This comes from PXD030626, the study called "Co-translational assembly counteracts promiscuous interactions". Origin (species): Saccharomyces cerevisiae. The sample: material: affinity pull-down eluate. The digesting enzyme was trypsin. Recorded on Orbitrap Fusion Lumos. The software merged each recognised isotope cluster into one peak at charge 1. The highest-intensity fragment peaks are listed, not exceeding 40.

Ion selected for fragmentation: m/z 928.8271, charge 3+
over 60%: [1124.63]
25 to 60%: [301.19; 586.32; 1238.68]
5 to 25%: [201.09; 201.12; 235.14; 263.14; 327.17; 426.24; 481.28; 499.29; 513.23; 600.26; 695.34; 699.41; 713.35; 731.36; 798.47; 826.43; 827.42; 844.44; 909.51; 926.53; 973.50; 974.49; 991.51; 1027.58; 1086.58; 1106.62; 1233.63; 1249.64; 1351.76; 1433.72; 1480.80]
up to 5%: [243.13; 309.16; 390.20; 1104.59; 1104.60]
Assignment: LSIDSNTIFLEAELNPTQVISPTPGK
How sure: 0.99
PTMs: none
Formula: C124H202N30O42
Theoretical neutral mass: 2783.4593 Da
Bonds covered: 17 of 25
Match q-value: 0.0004
Taxon: Saccharomyces cerevisiae
Order not fixed by the main ion series: L1-S2, I3-T7, P22-T23, P24-K26
Marked peaks: 201.09 [internal EA]; 201.12 [b2]; 243.13 [internal LE]; 301.19 [y3]; 309.16 [internal PTQ-H2O]; 327.17 [internal PTQ]; 390.20 [internal FLE]; 426.24 [internal LNPT]; 481.28 [y5-H2O]; 499.29 [y5]; 586.32 [y6]; 699.41 [y7]; 713.35 [b7-H2O]; 731.36 [b7]; 798.47 [y8]; 826.43 [b8-H2O]; 827.42 [b8-NH3]; 844.44 [b8]; 909.51 [y9-NH3]; 926.53 [y9]; 973.50 [b9-H2O]; 974.49 [b9-NH3]; 991.51 [b9]; 1027.58 [y10]; 1086.58 [b10-H2O]; 1104.60 [b10]; 1106.62 [y11-H2O]; 1124.63 [y11]; 1233.63 [b11]; 1238.68 [y12]; 1351.76 [y13]; 1433.72 [b13]; 1480.80 [y14]